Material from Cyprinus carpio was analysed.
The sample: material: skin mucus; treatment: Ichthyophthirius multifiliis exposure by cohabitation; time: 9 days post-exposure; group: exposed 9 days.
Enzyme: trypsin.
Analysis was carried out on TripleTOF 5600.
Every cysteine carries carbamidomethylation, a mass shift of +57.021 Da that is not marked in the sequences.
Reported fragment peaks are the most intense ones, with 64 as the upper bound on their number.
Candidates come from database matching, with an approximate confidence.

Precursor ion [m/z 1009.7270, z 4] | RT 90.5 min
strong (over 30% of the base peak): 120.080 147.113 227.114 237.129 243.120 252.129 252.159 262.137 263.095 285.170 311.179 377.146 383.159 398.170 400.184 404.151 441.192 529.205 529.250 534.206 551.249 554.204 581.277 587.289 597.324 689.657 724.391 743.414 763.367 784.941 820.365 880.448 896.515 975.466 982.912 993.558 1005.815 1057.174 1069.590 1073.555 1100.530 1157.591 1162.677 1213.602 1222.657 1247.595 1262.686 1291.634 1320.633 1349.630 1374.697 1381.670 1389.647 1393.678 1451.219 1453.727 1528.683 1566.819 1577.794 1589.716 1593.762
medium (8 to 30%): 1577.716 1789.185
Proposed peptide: GGFDMASALGGGDNGFGVSSNEKATMQNLNDRLATYLEK
Certainty: 0.90
PTMs: none; Molecular formula: C170H267N49O61S2; Bond coverage: 11 of 38; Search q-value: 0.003; Taxon: Cyprinus carpio
Identified fragments:
120.080  imm. F
147.113  y1
377.146  b4
724.391  y6
993.558  y8
1005.815  y27+++
1100.530  y31+++
1213.602  y21++
1222.657  y10
1291.634  y23++
1393.678  y25++
1593.762  y30++